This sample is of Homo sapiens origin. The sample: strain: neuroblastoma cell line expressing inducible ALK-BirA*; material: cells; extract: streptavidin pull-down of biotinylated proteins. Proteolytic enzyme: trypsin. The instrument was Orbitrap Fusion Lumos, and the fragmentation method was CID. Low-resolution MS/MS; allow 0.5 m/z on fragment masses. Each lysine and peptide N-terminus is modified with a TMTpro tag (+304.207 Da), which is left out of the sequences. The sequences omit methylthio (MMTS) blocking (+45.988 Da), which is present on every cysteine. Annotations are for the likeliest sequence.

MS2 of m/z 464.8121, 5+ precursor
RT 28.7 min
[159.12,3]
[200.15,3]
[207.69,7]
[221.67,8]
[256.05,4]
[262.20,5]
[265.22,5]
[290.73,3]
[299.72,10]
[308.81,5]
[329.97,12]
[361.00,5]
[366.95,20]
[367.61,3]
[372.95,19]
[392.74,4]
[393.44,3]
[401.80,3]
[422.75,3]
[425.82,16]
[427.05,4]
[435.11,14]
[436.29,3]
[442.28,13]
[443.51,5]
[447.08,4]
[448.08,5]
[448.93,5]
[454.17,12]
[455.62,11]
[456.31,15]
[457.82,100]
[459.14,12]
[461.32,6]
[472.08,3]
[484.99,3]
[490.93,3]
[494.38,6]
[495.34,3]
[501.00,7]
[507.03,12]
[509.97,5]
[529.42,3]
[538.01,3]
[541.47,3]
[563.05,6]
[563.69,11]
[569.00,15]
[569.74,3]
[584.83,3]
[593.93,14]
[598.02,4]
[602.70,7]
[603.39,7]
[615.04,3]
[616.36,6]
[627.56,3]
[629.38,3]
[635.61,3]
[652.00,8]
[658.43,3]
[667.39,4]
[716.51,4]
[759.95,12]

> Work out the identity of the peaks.
262.20 = y2 +SR, 456.31 = y4 +GH, 425.82 = y8 2+, 329.97 = y9 3+ +H, 372.95 = y10 3+ +E, 652.00 = y12 2+ +GE, 435.11 = y12 3+, 759.95 = y14 2+ +SE, 507.03 = y14 3+, 569.00 = y15 3+ +W, 442.28 = b1 +H, 616.36 = b3 +SS, 159.12 = immonium W

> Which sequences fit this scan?
HSSWSEGEEHGYSSGHSR
ID confidence: 99%

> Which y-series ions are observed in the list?
y2, y4, y8, y9, y10, y12, y14 and y15.

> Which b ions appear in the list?
b1 and b3.

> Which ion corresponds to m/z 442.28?
The peak at m/z 442.28 is the ion b1, which here means the first residue (H), charge 1+.

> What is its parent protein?
Filaggrin-2 (FLG2, Q5D862), residues 131 to 148.